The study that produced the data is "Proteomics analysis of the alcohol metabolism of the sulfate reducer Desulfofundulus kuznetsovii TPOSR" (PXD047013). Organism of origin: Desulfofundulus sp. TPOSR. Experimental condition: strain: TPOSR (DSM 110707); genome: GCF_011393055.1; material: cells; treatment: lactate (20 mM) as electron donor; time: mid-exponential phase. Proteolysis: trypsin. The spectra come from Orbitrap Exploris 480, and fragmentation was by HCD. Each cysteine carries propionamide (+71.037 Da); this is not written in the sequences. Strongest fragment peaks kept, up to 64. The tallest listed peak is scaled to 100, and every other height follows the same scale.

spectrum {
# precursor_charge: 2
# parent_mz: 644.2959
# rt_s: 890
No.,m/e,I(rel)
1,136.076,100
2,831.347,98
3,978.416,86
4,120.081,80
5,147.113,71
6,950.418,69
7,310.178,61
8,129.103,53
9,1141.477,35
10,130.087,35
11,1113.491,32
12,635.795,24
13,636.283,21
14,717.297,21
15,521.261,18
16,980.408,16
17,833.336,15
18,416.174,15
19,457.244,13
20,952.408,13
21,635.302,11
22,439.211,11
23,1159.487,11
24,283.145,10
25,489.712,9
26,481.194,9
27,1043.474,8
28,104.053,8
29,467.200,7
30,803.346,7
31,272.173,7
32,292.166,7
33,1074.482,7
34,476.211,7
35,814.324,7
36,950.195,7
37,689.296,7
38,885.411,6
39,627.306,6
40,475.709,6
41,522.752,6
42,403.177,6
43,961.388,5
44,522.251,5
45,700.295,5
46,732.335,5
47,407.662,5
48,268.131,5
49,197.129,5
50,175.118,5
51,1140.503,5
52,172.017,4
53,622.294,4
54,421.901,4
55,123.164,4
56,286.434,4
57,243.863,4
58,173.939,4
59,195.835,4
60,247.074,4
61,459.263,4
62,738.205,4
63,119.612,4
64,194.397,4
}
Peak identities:
| m/z | ion |
|---|---|
| 136.076 | imm(Y) |
| 831.347 | b7 |
| 978.416 | b8 |
| 120.081 | imm(F) |
| 147.113 | y1 |
| 950.418 | a8 |
| 310.178 | y2 |
| 129.103 | y1-H2O |
| 1141.477 | b9 |
| 130.087 | y1-NH3 |
| 717.297 | b6 |
| 521.261 | y8++ |
| 416.174 | b7++ |
| 457.244 | y3 |
| 489.712 | b8++ |
| 481.194 | b8-NH3++ |
| 104.053 | imm(M) |
| 803.346 | a7 |
| 292.166 | y2-H2O |
| 814.324 | b7-NH3 |
| 885.411 | y7 |
| 403.177 | b3 |
| 961.388 | b8-NH3 |
| 407.662 | b7-NH3++ |
| 247.074 | b2 |
Match: MDRENANFYK
Estimated probability: 0.99
Other contenders: -
Calculated mass: 1286.5714 Da | Intensity explained: 72% | Precursor neutral mass: 1286.577 Da